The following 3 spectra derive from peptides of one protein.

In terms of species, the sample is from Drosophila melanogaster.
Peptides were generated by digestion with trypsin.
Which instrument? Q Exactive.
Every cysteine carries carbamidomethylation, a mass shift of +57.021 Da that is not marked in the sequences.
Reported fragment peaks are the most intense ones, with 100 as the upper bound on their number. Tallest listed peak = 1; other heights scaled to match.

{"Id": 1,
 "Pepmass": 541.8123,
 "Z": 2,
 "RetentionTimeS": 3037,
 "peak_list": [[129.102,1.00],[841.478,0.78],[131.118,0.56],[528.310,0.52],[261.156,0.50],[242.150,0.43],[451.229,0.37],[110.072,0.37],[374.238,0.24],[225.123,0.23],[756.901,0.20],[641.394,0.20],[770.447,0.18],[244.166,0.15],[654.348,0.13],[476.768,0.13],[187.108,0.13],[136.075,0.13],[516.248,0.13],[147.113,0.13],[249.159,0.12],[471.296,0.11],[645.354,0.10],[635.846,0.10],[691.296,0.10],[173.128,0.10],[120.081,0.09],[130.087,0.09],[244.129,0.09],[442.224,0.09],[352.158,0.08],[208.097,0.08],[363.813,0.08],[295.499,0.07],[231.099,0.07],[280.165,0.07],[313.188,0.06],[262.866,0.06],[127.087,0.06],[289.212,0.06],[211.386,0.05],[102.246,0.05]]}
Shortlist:
1) LQAEIGPLNK 99%
Marked peaks: 147.113 [y1], 261.156 [y2], 374.238 [y3], 471.296 [y4], 528.310 [y5], 641.394 [y6], 770.447 [y7], 841.478 [y8], 242.150 [b2], 313.188 [b3], 442.224 [b4], 129.102 [y1-H2O], 130.087 [y1-NH3], 244.129 [y2-NH3], 225.123 [b2-NH3]

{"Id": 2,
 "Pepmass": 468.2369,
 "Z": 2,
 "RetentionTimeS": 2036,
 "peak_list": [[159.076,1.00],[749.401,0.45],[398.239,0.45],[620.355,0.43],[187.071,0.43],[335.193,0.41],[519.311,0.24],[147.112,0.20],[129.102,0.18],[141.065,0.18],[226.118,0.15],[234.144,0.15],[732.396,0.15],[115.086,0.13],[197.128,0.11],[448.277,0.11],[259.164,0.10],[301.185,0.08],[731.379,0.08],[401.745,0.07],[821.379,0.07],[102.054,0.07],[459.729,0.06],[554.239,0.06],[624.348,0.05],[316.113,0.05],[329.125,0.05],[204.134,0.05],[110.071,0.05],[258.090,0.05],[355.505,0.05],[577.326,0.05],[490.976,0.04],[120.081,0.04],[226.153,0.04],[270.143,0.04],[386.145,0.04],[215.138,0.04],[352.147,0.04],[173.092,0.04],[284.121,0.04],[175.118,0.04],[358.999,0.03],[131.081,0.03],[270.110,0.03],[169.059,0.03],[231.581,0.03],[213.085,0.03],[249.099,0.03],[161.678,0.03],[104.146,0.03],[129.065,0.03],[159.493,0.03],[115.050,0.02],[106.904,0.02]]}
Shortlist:
1) DAETAITSK 99%
Marked peaks: 147.112 [y1], 234.144 [y2], 335.193 [y3], 448.277 [y4], 519.311 [y5], 620.355 [y6], 749.401 [y7], 187.071 [b2], 316.113 [b3], 129.102 [y1-H2O], 169.059 [b2-H2O], 159.076 [a2], 173.092 [int(TA)], 197.128 [int(IT-H2O)], 215.138 [int(IT)], 102.054 [imm(E)]

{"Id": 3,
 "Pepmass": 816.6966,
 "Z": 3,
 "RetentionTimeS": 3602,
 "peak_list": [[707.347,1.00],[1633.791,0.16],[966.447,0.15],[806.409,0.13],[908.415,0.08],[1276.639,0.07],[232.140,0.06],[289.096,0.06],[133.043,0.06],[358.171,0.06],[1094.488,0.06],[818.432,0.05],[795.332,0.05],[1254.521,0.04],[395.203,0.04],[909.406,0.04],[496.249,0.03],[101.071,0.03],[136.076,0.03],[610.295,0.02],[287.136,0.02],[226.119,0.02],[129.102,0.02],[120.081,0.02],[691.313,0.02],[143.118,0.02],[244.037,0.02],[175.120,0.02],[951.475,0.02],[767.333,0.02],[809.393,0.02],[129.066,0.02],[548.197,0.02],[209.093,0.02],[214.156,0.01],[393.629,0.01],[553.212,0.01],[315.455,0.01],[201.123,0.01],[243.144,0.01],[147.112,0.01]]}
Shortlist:
1) DKYCDLITGQCQCVPNTYGR 99%
Marked peaks: 175.120 [y1], 232.140 [y2], 395.203 [y3], 496.249 [y4], 610.295 [y5], 707.347 [y6], 806.409 [y7], 966.447 [y8], 1094.488 [y9], 1254.521 [y10], 795.332 [b6], 908.415 [b7], 226.119 [b2-H2O], 767.333 [a6], 287.136 [int(TGQ)], 289.096 [int(QC)], 548.197 [int(CQCV)], 101.071 [imm(Q)], 133.043 [imm(C(cam))], 136.076 [imm(Y)]

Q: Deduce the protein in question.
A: Laminin subunit beta-1 (LanB1, P11046).